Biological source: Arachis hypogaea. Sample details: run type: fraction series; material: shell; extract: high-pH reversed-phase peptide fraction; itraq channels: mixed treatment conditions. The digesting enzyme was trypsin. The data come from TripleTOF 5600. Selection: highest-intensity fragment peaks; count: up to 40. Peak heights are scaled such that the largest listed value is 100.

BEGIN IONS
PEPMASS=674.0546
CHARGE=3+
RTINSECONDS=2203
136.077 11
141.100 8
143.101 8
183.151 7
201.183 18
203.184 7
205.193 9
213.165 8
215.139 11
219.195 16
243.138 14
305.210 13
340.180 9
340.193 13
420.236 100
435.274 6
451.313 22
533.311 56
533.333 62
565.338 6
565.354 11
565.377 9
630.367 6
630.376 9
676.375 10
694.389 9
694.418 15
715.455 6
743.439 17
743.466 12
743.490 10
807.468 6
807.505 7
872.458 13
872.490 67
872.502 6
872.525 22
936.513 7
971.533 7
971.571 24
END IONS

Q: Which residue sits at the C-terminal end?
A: Lysine, i.e. K.

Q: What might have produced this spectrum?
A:
1. [iTRAQ8plex]-DIPIEVLELENK[iTRAQ8plex]	high

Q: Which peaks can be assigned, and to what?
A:
m/z 305.210: intact tag
m/z 420.236: b1
m/z 451.313: y1
m/z 533.333: b2
m/z 565.354: y2
m/z 630.367: y8-H2O²⁺
m/z 630.376: b3
m/z 743.466: b4
m/z 872.502: b5
m/z 936.513: y5
m/z 971.571: b6

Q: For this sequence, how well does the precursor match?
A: The error is -14.5 ppm, given a calculated m/z of 674.0644.

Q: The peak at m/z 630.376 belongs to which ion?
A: At m/z 630.376 the ion is b3, which denotes the first 3 residues (DIP), charge 1+.